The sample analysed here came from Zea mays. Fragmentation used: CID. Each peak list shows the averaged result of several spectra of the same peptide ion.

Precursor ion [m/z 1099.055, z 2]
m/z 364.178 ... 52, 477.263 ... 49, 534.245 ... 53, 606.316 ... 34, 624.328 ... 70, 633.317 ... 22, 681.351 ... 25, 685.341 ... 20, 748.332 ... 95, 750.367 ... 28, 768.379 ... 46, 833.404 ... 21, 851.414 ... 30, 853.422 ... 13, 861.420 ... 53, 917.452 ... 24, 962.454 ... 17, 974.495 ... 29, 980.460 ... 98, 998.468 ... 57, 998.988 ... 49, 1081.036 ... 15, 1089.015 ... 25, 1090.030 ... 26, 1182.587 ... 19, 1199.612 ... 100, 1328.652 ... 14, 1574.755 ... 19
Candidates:
1. TVYLFGSTEPQLLDVNGESK (high, 99%)
Modifications: none; Theoretical neutral mass: 2196.0950 Da; Matched intensity: 88%; Residues the ladder does not order: T1-V2, P10-Q11, N16-K20
Fragment assignments: y(11)+ at 1199.612, b(9)-H2O+ at 980.460, y(7)+ at 748.332, b(5)+ at 624.328, b(9)+ at 998.468, y(5)+ at 534.245, y(8)+ at 861.420, b(3)+ at 364.178, b(4)+ at 477.263, y(18)++ at 998.988, b(7)+ at 768.379, b(5)-H2O+ at 606.316, b(8)-H2O+ at 851.414, y(9)+ at 974.495, b(7)-H2O+ at 750.367, p-H2O++ at 1090.030, b(6)+ at 681.351, y(17)++ at 917.452, y(6)+ at 633.317, y(11)-NH3+ at 1182.587, y(12)+ at 1328.652